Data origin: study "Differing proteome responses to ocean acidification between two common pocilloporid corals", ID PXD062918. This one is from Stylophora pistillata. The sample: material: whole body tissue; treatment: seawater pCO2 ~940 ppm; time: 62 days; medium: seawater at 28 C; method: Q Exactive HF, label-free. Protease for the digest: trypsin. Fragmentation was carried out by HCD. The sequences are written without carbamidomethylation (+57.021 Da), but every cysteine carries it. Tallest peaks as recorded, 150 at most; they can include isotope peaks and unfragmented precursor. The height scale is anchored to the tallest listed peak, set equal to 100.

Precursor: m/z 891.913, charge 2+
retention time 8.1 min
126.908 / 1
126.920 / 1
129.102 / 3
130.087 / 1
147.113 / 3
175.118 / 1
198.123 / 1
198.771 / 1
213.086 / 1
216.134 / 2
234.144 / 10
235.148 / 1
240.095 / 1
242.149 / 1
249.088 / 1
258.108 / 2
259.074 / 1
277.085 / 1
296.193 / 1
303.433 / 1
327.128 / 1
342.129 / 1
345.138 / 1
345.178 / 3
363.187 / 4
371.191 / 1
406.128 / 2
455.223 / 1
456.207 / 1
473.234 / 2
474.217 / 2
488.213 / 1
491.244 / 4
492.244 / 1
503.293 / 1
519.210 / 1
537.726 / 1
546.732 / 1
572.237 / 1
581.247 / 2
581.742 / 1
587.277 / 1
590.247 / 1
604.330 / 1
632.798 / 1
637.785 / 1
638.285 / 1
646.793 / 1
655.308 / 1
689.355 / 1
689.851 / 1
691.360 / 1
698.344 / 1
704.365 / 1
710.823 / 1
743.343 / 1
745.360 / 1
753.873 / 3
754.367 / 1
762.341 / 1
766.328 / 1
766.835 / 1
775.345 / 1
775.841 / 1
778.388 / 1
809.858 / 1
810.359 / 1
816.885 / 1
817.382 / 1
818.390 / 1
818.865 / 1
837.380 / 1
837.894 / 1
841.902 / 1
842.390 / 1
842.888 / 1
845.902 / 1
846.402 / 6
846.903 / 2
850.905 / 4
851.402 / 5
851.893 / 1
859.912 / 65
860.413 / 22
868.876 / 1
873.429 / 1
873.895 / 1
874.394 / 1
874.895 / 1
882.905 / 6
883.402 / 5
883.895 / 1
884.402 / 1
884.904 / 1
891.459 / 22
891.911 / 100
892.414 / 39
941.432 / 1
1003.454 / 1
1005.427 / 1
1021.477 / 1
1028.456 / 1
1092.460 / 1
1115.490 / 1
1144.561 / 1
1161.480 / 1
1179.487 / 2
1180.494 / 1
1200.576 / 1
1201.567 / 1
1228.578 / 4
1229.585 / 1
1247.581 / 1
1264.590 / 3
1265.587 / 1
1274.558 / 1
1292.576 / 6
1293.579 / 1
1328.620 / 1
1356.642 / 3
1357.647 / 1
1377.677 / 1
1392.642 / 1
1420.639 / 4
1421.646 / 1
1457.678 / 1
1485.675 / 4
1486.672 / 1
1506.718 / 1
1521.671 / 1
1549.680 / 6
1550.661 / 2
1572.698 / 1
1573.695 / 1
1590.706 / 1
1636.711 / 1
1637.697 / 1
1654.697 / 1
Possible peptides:
1. M(+15.99)EELSRENSSIQESK [almost certain]
Elemental formula: C70H119N21O31S; Monoisotopic mass: 1781.8102 Da; Intensity explained: 84%; Bonds covered: 12 of 14; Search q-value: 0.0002; Protein: Uncharacterized protein (AWC38_SpisGene1473, A0A2B4SXP7); Position in protein: 2619-2633; Species: Stylophora pistillata; Neutral mass: 1781.811 Da
Peak identities: 147.113 y1, 234.144 y2, 363.187 y3, 491.244 y4, 604.330 y5, 691.360 y6, 778.388 y7, 1021.477 y9, 1377.677 y12, 689.355 y12^2, 1506.718 y13, 753.873 y13^2, 818.390 y14^2, 277.085 b2, 406.128 b3, 519.210 b4, 762.341 b6, 1005.427 b8, 1092.460 b9, 546.732 b9^2, 1179.487 b10, 590.247 b10^2, 1292.576 b11, 646.793 b11^2, 1420.639 b12, 710.823 b12^2, 1549.680 b13, 775.345 b13^2, 1636.711 b14, 818.865 b14^2, 129.102 y1-H2O, 130.087 y1-NH3, 216.134 y2-H2O, 345.178 y3-H2O, 473.234 y4-H2O, 474.217 y4-NH3, 1247.581 y11-NH3, 745.360 y13-NH3^2, 213.086 b2-CH4SO, 259.074 b2-H2O, 342.129 b3-CH4SO, 698.344 b6-CH4SO, 941.432 b8-CH4SO, 1028.456 b9-CH4SO, 537.726 b9-H2O^2, 1115.490 b10-CH4SO, 1161.480 b10-H2O, 581.247 b10-H2O^2, 1228.578 b11-CH4SO, 1274.558 b11-H2O, 637.785 b11-H2O^2, 1356.642 b12-CH4SO, 1485.675 b13-CH4SO, 766.328 b13-H2O^2, 766.835 b13-NH3^2, 809.858 b14-H2O^2, 249.088 a2, 1392.642 a12, 859.912 precursor-CH4SO^2, 882.905 precursor-H2O^2, 891.911 precursor^2, 240.095 int QE-H2O, 242.149 int IQ, 258.108 int QE, 327.128 int QES-H2O, 345.138 int QES, 371.191 int IQE, 235.148 y2+i, 492.244 y4+i, 638.285 b11-H2O^2+i, 689.851 y12^2+i, 775.841 b13^2+i, 810.359 b14-H2O^2+i, 860.413 precursor-CH4SO^2+i, 883.402 precursor-H2O^2+i, 883.895 precursor-H2O^2+2i, 884.402 precursor-H2O^2+3i, 892.414 precursor^2+i, 1180.494 b10+i, 1229.585 b11-CH4SO+i, 1293.579 b11+i, 1357.647 b12-CH4SO+i, 1421.646 b12+i, 1486.672 b13-CH4SO+i